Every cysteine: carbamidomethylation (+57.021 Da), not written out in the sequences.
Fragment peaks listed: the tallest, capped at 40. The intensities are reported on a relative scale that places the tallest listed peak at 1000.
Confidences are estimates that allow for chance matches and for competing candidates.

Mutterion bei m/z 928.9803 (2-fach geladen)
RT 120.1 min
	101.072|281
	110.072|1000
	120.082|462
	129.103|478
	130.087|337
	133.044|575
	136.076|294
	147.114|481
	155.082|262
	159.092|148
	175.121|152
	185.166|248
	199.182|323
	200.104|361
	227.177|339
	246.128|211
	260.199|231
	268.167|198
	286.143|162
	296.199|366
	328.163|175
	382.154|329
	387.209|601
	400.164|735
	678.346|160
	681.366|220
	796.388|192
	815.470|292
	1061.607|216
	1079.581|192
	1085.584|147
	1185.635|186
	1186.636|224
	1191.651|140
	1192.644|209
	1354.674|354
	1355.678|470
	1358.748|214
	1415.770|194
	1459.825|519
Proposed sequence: AQQNGPAEFVAQQLDLK (firm, 99%)
PTMs: none
Calculated monoisotopic mass: 1855.9428 Da
Error: +1.7 ppm
Share of listed intensity explained: 29%
Backbone bonds with an ion: 8 of 16
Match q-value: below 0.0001
Protein: Syntaxin-binding protein (CAALFM_C406810CA, A0A1D8PMN4)
Taxon: Candida albicans
Order not shown by the fragments: A1-Q2, P6-E8, F9-V10, A11-D15
Interpreted peaks:
imm(Q): 101.072
imm(F): 120.082
y1-H2O+: 129.103
y1-NH3+: 130.087
y1+: 147.114
b2+: 200.104
y2+: 260.199
b3+: 328.163
y7+: 815.470
y9+: 1061.607
y12+: 1358.748
y13+: 1415.770

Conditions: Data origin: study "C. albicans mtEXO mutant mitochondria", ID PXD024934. The biological material was derived from Candida albicans. Experimental condition: material: isolated mitochondria; extract: FASP trypsin digest. Digestion: trypsin. The instrument was LTQ Orbitrap Elite, and the fragmentation method was HCD.